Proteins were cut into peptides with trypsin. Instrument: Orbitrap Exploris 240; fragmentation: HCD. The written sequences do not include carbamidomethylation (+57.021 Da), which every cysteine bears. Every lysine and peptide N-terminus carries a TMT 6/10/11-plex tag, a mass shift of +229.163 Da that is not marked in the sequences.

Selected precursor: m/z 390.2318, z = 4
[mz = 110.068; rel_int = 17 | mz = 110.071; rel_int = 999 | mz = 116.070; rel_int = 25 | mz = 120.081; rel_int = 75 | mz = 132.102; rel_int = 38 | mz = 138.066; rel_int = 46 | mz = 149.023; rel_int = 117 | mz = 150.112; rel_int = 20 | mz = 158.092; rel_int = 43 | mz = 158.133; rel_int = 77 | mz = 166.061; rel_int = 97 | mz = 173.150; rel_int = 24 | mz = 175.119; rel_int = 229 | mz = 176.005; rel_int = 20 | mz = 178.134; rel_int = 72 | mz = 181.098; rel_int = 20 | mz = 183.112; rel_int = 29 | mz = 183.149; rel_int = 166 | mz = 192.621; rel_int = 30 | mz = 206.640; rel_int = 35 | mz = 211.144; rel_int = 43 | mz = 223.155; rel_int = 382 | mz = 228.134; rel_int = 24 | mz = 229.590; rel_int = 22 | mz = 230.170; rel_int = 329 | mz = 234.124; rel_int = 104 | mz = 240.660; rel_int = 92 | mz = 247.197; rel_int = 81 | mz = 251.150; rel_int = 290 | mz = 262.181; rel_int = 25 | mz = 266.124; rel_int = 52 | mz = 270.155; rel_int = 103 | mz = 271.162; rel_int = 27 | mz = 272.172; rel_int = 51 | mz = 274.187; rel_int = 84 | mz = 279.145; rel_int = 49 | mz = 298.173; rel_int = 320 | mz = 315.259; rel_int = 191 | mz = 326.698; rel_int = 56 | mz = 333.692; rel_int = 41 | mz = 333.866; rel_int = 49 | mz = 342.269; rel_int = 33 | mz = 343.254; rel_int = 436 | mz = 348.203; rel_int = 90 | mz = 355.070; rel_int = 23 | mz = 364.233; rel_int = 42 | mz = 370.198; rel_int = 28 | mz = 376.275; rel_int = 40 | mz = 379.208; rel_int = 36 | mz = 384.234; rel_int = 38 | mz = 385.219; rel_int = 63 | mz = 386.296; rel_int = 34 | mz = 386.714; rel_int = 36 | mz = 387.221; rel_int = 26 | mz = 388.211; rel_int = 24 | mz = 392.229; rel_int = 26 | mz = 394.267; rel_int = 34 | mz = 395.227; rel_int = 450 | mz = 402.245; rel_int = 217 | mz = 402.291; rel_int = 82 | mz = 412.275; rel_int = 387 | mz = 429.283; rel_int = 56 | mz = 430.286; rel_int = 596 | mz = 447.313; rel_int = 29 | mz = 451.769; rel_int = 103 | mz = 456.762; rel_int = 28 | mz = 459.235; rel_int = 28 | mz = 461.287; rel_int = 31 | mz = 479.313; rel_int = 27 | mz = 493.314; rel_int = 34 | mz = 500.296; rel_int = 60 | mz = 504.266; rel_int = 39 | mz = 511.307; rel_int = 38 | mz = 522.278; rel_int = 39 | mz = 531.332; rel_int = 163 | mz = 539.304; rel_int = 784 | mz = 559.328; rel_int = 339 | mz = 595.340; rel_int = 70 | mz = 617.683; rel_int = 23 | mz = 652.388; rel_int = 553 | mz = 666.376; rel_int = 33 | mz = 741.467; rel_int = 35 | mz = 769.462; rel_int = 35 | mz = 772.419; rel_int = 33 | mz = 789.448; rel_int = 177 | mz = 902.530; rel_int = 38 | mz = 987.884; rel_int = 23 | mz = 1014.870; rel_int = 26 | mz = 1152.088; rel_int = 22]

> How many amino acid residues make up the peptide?
11 residues in total.

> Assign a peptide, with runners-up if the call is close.
  ISEPLHIHQVR | very strong, 99%

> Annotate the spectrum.
175.119 y1
274.187 y2
402.245 y3
539.304 y4
270.155 y4²⁺
652.388 y5
326.698 y5²⁺
789.448 y6
395.227 y6²⁺
902.530 y7
451.769 y7²⁺
500.296 y8²⁺
333.866 y8³⁺
343.254 b1
430.286 b2
559.328 b3
769.462 b5
158.092 y1-NH3
384.234 y3-H2O
385.219 y3-NH3
522.278 y4-NH3
772.419 y6-NH3
386.714 y6-NH3²⁺
412.275 b2-H2O
315.259 a1
402.291 a2
531.332 a3
741.467 a5
183.149 int. PL-CO
211.144 int. PL
223.155 int. LH-CO
228.134 int. QV
251.150 int. LH
266.124 int. HQ
348.203 int. PLH
364.233 int. LHI
379.208 int. IHQ
388.211 int. HIH
461.287 int. PLHI
110.071 imm. H
230.170 cleaved tag

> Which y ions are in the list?
y1, y2, y3, y4, y5, y6, y7 and y8.

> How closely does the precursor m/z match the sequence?
By calculation the m/z is 390.2320, which means an error of -0.6 ppm.

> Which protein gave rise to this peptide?
Acyl-coenzyme A thioesterase 9, mitochondrial (Acot9, Q9R0X4), residues 30 to 40.